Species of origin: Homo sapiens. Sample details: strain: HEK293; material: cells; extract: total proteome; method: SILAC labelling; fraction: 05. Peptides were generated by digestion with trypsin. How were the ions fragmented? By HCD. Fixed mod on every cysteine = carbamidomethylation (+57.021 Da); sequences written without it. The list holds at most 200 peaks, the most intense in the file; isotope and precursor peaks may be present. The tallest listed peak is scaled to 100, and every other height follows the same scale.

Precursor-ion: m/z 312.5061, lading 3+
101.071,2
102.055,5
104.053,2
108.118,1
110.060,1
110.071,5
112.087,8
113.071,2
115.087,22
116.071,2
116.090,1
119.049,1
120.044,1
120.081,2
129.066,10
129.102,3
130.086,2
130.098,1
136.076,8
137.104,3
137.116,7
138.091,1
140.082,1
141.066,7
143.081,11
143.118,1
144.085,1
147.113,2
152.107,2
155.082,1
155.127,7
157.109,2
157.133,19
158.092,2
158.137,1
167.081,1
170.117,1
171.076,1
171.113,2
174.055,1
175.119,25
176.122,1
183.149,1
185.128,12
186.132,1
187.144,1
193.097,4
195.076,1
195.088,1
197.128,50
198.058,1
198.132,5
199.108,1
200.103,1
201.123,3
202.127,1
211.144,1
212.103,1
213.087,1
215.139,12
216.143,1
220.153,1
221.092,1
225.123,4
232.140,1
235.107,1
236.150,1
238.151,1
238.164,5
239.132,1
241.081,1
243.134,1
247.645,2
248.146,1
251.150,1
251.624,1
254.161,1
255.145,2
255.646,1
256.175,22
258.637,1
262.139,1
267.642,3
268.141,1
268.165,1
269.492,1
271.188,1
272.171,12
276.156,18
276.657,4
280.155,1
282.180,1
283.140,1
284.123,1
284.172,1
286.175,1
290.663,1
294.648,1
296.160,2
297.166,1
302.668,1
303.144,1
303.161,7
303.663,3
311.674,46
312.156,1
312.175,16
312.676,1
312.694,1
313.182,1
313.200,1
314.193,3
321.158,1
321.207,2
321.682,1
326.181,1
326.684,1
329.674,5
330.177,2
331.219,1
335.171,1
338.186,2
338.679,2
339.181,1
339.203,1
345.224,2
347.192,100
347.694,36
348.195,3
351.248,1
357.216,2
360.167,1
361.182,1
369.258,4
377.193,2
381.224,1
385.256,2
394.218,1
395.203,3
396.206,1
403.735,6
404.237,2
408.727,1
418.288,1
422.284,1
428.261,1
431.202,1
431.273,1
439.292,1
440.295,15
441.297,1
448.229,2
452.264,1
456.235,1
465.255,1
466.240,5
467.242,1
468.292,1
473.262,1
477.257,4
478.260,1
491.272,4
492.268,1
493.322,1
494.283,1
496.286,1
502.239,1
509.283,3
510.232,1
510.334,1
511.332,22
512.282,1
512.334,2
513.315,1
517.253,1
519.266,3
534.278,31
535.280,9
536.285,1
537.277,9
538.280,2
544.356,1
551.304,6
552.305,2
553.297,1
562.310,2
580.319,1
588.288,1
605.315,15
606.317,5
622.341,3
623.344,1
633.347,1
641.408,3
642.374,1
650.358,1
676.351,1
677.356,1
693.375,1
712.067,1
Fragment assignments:
175.119: y1 +R
331.219: y2 +R
494.283: y3 +Y
247.645: y3++
551.304: y4 +G
276.156: y4++
622.341: y5 +A
693.375: y6 +A
347.192: y6++
403.735: y7++ +L
269.492: y7+++
243.134: b2 +EL
157.109: y1-H2O
158.092: y1-NH3
314.193: y2-NH3
477.257: y3-NH3
239.132: y3-NH3++
534.278: y4-NH3
267.642: y4-NH3++
605.315: y5-NH3
303.161: y5-NH3++
676.351: y6-NH3
338.679: y6-NH3++
225.123: b2-H2O
296.160: b3-H2O
102.055: a1
215.139: a2
286.175: a3
101.071: internal AG-CO
115.087: internal AA-CO
129.066: internal AG
143.081: internal AA
157.133: internal LA-CO
185.128: internal LA
193.097: internal GY-CO
200.103: internal AAG
221.092: internal GY
377.193: internal GYR
448.229: internal AGYR
112.087: imm R-NH3
136.076: imm Y
116.090: internal AA-CO isotope
144.085: internal AA isotope
158.137: internal LA-CO isotope
176.122: y1 isotope
186.132: internal LA isotope
216.143: a2 isotope
248.146: y3++ isotope
268.141: y4-NH3++ isotope
276.657: y4++ isotope
303.663: y5-NH3++ isotope
339.181: y6-NH3++ isotope
347.694: y6++ isotope
348.195: y6++ 2nd isotope
404.237: y7++ isotope
478.260: y3-NH3 isotope
535.280: y4-NH3 isotope
536.285: y4-NH3 2nd isotope
552.305: y4 isotope
606.317: y5-NH3 isotope
623.344: y5 isotope
677.356: y6-NH3 isotope
Best hit: ELAAGYRR
Confidence in the match: secure, 99%
Mods: none; Elemental formula: C40H66N14O12; Calculated mass: 934.4985 Da; Mass error: -2.1 ppm; Explained intensity: 54%; Cleavages seen: 7 of 7; Protein: Carboxypeptidase D (CPD, O75976); Protein's organism: Homo sapiens; Precursor neutral mass: 934.496 Da